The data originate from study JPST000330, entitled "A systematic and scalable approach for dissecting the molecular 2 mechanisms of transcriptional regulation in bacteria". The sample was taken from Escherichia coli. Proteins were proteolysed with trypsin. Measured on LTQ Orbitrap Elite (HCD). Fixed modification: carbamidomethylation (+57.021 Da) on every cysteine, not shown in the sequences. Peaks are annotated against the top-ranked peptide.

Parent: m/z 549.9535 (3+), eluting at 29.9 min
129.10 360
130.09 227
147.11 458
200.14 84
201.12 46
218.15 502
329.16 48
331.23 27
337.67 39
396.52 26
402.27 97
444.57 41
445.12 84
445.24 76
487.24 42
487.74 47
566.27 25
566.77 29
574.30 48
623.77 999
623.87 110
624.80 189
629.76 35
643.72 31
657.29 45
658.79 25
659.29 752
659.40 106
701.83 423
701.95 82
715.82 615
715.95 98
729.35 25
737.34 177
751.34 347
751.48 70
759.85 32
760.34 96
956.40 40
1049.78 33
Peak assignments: 147.11 is y1, 218.15 is y2, 331.23 is y3, 402.27 is y4, 574.30 is y6, 487.74 is y10++, 337.67 is b5++, 487.24 is b8++, 566.27 is b10++, 623.77 is b11++, 659.29 is b12++, 715.82 is b13++, 751.34 is b14++, 129.10 is y1-H2O, 130.09 is y1-NH3, 200.14 is y2-H2O, 201.12 is y2-NH3, 657.29 is b5-NH3, 329.16 is b5-NH3++, 566.77 is b10++ M+1
Peptide: [Gln->pyro-Glu]-QSRYRLGETGDAIAK (very high)
Molecular formula: C70H114N22O24 | Calculated monoisotopic mass: 1646.8376 Da | Share of listed intensity explained: 73% | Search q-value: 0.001 | Protein match: Uncharacterized protein YqjD (yqjD, P64583) | Protein positions: 49-63 | Observed mass: 1646.839 Da | Stretches of unproven order: Q1-R5, L6-E8